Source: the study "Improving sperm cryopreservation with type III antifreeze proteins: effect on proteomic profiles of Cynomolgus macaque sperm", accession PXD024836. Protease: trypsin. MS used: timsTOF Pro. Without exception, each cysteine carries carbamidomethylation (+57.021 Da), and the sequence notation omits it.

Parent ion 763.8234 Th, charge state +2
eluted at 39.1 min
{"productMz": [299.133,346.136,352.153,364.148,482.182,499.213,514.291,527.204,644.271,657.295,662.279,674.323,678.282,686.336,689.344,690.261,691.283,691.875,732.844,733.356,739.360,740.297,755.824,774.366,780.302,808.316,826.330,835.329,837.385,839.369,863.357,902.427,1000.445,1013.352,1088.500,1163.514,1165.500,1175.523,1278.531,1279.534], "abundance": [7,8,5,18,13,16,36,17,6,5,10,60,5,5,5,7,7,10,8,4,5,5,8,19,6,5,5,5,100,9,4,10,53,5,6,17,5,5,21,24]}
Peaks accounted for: 346.14 (b(3)-H2O); 364.15 (b(3)); 499.21 (a(4)); 514.29 (y(4)); 527.20 (b(4)); 657.30 (y(5)-NH3); 662.28 (a(5)); 674.32 (y(5)); 690.26 (b(5)); 835.33 (b(6)-H2O); 837.39 (y(6)); 1000.45 (y(7)); 1013.35 (b(7)); 1163.51 (y(8)); 1278.53 (y(9)); 1279.53 (y(9)+i)
ID: FTDYYYCPELR (prob. 99%)
Mods: only the fixed ones
Calculated mass: 1525.6548 Da
Matched intensity: 71%
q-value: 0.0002
Precursor neutral mass: 1525.632 Da
Stretches of unproven order: F1-T2, P8-R11